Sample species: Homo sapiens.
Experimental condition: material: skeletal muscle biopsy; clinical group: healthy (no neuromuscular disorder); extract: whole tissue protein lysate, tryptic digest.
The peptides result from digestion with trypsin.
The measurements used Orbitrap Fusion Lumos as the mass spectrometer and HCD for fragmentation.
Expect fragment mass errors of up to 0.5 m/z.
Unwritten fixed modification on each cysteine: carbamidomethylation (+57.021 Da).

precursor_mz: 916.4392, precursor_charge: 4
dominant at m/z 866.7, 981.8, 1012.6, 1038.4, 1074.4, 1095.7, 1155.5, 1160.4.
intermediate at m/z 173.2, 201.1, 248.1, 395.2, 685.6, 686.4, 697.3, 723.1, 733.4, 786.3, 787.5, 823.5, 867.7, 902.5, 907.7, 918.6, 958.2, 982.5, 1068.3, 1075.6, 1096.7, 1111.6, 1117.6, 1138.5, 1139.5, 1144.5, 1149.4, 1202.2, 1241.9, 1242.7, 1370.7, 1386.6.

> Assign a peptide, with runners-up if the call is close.
AEDQGQYTCKYEDLETSAELRIEAEPIQFTK 99%

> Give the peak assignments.
248.1 y2, 395.2 y3, 733.4 y6, 723.1 y12^2, 866.7 y15^2, 981.8 y17^2, 1038.4 y18^2, 1095.7 y19^2, 1160.4 y20^2, 1241.9 y21^2, 1012.6 y25^3, 201.1 b2, 1139.5 b29^3, 173.2 a2, 958.2 y24^3 or b16-17^2

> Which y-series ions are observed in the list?
y2, y3, y6, y12, y15, y17, y18, y19, y20, y21 and y25.

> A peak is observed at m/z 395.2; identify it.
At m/z 395.2: y3, corresponding to the last 3 residues (FTK), charge 1+.

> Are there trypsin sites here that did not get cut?
It contains 2, located after K10 and R21.

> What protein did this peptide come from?
Titin (TTN, Q8WZ42), residues 9735 to 9765.